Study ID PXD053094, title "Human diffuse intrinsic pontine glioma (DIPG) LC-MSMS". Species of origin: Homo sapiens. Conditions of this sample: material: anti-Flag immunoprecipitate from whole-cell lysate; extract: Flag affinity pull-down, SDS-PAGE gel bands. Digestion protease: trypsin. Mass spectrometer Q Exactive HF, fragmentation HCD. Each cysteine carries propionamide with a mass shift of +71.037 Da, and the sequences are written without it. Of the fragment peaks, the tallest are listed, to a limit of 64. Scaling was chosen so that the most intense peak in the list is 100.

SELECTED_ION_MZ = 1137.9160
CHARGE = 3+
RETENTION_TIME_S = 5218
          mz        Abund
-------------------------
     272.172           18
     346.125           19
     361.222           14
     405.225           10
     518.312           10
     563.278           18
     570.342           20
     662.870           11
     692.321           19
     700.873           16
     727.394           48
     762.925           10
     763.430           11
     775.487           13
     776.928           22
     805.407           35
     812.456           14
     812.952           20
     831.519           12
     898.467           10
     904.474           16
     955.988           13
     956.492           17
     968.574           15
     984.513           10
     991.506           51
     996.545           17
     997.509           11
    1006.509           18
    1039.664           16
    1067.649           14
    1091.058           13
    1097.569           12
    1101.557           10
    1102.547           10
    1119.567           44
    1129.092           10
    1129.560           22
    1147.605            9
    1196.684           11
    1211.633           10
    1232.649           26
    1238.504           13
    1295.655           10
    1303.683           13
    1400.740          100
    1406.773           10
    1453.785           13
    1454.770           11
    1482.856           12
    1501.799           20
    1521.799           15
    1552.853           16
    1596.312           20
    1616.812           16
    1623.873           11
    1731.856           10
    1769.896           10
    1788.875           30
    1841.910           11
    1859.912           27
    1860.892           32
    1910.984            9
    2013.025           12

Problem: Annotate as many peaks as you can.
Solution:
y3 +SVR: 361.222
y5 +SD: 563.278
y6 +E: 692.321
y7 +L: 805.407
y8 +V: 904.474
y9 +S: 991.506
y10 +Q: 1119.567
y11 +L: 1232.649
y12 +A: 1303.683
y13 +P: 1400.740
y13++: 700.873
y14 +T: 1501.799
y15 +D: 1616.812
y16 +D: 1731.856
y17 +G: 1788.875
y18 +A: 1859.912
b4: 405.225
b5 +I: 518.312
b8 +SLL: 831.519
b9 +H: 968.574
b10 +V: 1067.649
b11 +E: 1196.684
b12++ +Q: 662.870
b13 +E: 1453.785
b13++: 727.394
b14 +V: 1552.853
b14++: 776.928
b15 +A: 1623.873
b15++: 812.456
b17++ +GD: 898.467
b18 +D: 1910.984
b18++: 955.988
b19++ +T: 1006.509
y10-H2O: 1101.557
y10-NH3: 1102.547
y18-H2O: 1841.910
b19-H2O++: 997.509
b25-NH3++: 1295.655
b15++ isotope: 812.952
b18++ isotope: 956.492

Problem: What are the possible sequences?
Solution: VPAHISLLHVEQEVAGDDTPALQSVLESDSVR - 0.99